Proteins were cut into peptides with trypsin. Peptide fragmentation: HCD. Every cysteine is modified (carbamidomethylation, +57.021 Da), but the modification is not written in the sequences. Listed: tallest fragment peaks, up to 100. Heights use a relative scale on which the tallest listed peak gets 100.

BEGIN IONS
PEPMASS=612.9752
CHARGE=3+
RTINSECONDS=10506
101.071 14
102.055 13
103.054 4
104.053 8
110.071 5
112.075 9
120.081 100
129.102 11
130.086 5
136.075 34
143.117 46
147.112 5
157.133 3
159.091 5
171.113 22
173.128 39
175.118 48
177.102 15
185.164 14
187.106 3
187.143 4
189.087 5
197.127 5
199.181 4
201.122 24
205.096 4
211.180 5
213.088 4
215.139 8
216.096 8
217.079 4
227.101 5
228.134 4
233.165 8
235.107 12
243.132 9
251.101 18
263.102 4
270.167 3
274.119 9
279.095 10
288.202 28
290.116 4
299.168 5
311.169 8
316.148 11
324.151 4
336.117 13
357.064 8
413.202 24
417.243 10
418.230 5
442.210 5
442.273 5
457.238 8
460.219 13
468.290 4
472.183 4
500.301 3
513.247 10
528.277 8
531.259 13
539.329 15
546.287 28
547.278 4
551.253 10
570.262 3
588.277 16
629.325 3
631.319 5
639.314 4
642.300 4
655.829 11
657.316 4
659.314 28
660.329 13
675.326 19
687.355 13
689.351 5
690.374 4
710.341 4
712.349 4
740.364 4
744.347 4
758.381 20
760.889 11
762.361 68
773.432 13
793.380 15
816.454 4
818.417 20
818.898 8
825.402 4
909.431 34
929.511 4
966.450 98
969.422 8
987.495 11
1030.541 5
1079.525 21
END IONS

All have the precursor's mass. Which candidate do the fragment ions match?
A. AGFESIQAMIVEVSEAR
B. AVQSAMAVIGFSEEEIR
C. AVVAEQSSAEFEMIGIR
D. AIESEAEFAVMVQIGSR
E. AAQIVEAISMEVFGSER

B. Matches among the b and y ions: 1 for A, 15 for B, 3 for C, 1 for D and 1 for E.

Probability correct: 99%
Peaks accounted for: imm. Q 101.071, imm. E 102.055, imm. M 104.053, imm. F 120.081, a2 143.117, b2 171.113, y1 175.118, int. GF-CO 177.102, int. SE-CO 189.087, int. GF 205.096, int. EI-CO 215.139, int. QS 216.096, int. SE 217.079, int. VQ 228.134, int. FS 235.107, int. EI 243.132, int. AMA 274.119, y2 288.202, int. SAM 290.116, b3 299.168, y3 417.243, b5 457.238, y4-H2O 528.277, y9-H2O^2 531.259, y4 546.287, b6-H2O 570.262, b6 588.277, a7 631.319, b7-NH3 642.300, y5-H2O 657.316, b7 659.314, y5 675.326, b8-H2O 740.364, y6-H2O 744.347, b8 758.381, y6 762.361, y15-NH3^2 825.402, y7 909.431, y8 966.450, y9 1079.525